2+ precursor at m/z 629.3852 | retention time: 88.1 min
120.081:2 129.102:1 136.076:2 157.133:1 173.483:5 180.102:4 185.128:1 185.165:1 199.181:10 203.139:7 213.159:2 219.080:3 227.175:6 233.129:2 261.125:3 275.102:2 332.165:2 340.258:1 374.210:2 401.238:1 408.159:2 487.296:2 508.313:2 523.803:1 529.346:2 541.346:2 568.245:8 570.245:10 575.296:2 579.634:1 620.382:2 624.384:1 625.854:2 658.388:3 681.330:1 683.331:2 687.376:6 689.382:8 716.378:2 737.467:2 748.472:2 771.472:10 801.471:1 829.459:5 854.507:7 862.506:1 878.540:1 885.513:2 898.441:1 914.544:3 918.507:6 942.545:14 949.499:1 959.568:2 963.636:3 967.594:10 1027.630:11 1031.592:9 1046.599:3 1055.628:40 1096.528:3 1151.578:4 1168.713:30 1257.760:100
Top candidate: LLLM[+15.9949]IERGILA
Est. probability: 99%
Alternatives: none
PTMs: oxidation on M4 | Elemental formula: C57H104N14O15S | Calculated monoisotopic mass: 1256.7526 Da | Intensity explained: 71% | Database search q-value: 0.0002 | From protein: Carbohydrate sulfotransferase 14 (CHST14, Q8NCH0) | Position in protein: 56-66 | Species: Homo sapiens | Measured neutral mass: 1256.756 Da | Residues the ladder does not order: R7-G8
Annotated peaks:
y2	203.139
y5	529.346
y6	658.388
y7	771.472
y8	918.507
y9	1031.592
b2	227.175
b3	340.258
b4	487.296
b8	942.545
b9	1055.628
b10	1168.713
y2-18	185.128
y8-64	854.507
y9-64	967.594
b8-64	878.540
a2	199.181
a8	914.544
a9	1027.630
parent-18^2	620.382
parent	1257.760
int LLM[+15.9949]	374.210

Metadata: organism=Homo sapiens. Experimental condition: run type: fraction series; strain: SK-N-MC expressing HLA-A*02:01; material: cells; health: Ewing sarcoma; treatment: untreated; extract: HLA class I peptides (bb7.2 immunoprecipitation); fraction: 4. The peptides went into the measurement without being digested by a protease. Spectra were acquired on Orbitrap Fusion.